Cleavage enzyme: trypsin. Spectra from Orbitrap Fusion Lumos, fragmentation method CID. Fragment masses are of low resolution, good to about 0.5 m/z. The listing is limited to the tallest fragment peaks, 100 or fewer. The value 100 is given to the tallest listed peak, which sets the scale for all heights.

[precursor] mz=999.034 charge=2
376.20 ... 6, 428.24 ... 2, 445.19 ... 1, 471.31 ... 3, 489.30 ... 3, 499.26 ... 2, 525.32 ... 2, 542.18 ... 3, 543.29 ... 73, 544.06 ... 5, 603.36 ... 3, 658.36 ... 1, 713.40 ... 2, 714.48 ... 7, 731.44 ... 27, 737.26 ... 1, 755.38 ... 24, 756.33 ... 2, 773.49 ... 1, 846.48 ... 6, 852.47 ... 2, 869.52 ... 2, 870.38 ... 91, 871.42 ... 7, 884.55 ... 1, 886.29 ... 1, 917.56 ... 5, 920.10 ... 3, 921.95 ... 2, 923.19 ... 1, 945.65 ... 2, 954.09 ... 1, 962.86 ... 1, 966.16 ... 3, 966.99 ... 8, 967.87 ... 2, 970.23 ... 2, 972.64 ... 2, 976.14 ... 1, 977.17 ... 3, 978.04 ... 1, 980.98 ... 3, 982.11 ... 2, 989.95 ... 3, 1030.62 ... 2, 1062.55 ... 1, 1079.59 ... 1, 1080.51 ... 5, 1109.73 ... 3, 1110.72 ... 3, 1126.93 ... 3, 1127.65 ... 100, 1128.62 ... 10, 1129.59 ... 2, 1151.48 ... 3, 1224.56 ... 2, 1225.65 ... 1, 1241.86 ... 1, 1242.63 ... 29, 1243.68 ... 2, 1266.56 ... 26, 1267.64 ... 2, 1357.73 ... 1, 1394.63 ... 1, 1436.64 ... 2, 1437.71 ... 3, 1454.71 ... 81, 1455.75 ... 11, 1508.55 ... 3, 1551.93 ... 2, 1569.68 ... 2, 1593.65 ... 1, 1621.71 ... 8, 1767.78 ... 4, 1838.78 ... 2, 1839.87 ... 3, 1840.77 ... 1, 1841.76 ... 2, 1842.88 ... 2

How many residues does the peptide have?
The peptide has 14 residues.

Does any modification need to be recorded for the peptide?
Yes. To be listed: a TMT 6/10/11-plex tag on the N-terminus and a TMT 6/10/11-plex tag on K14.

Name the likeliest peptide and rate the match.
(tmt)-PTDPDDPLADQNIK(tmt) [confident, 99%]

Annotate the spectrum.
m/z 376.20: y1
m/z 428.24: b2
m/z 471.31: y2-H2O
m/z 489.30: y2
m/z 543.29: b3
m/z 603.36: y3
m/z 714.48: y4-NH3
m/z 731.44: y4
m/z 755.38: b5
m/z 756.33: b5 isotope
m/z 846.48: y5
m/z 852.47: b6-H2O
m/z 870.38: b6
m/z 871.42: b6 isotope
m/z 917.56: y6
m/z 989.95: p-H2O²⁺
m/z 1080.51: b8
m/z 1109.73: y8-H2O
m/z 1110.72: y8-NH3
m/z 1127.65: y8
m/z 1128.62: y8 isotope
m/z 1151.48: b9
m/z 1242.63: y9
m/z 1243.68: y9 isotope
m/z 1266.56: b10
m/z 1267.64: b10 isotope
m/z 1394.63: b11
m/z 1436.64: y11-H2O
m/z 1437.71: y11-NH3
m/z 1454.71: y11
m/z 1455.75: y11 isotope
m/z 1508.55: b12
m/z 1621.71: b13

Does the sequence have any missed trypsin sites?
Missed cleavages: none.

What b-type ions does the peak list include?
b2, b3, b5, b6, b8, b9, b10, b11, b12 and b13.